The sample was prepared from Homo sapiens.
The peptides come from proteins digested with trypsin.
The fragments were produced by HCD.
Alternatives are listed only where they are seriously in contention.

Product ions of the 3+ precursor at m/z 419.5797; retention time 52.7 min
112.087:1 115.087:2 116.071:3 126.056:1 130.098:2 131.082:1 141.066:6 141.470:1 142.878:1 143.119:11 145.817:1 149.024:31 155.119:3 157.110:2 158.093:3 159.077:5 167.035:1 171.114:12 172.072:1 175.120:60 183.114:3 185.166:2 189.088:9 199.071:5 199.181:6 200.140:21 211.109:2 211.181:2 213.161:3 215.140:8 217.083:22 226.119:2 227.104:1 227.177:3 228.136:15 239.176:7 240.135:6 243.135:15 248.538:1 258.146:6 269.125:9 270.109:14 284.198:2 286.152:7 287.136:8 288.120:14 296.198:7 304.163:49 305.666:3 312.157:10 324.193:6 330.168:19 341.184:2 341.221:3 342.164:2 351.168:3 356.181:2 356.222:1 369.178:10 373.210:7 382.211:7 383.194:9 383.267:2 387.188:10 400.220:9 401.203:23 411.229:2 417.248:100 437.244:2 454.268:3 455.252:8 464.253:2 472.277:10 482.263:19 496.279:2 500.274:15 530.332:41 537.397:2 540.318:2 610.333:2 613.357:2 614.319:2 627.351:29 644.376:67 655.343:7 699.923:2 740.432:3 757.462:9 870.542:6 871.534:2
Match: VASELINILER (99%)
Modified residues: none
Calculated mass: 1255.7136 Da
Bonds covered: 9 of 10
Protein: Probable ATP-dependent RNA helicase DDX43 (DDX43, Q9NXZ2)
Protein positions: 598-608
Measured neutral mass: 1255.717 Da
Residues whose order the peaks leave open: V1-A2
Peak identities:
y3: 417.248
y5: 644.376
y1: 175.120
y2: 304.163
y4: 530.332
y5-NH3: 627.351
internal ASEL: 401.203
internal SE: 217.083
internal IN-CO: 200.140
b5-H2O: 482.263
internal SEL: 330.168
internal IN: 228.136
b5: 500.274
internal EL: 243.135
internal ASE-H2O: 270.109
internal ASE: 288.120
b2: 171.114
a2: 143.119
b4: 387.188
b4-H2O: 369.178
internal SEL-H2O: 312.157
a5: 472.277
internal SE-CO: 189.088
y3-NH3: 400.220
y6: 757.462
y2-NH3: 287.136
internal EL-CO: 215.140
y2-H2O: 286.152
internal AS-H2O: 141.066
b3-H2O: 240.135
b3: 258.146
internal LI-CO: 199.181
y7: 870.542
internal AS: 159.077
internal SE-H2O: 199.071
y1-NH3: 158.093
internal LIN: 341.221
internal LI: 227.177
y6-NH3: 740.432
b6: 613.357
y1-H2O: 157.110
internal ELI: 356.222
imm R-NH3: 112.087
internal AS-CO: 131.082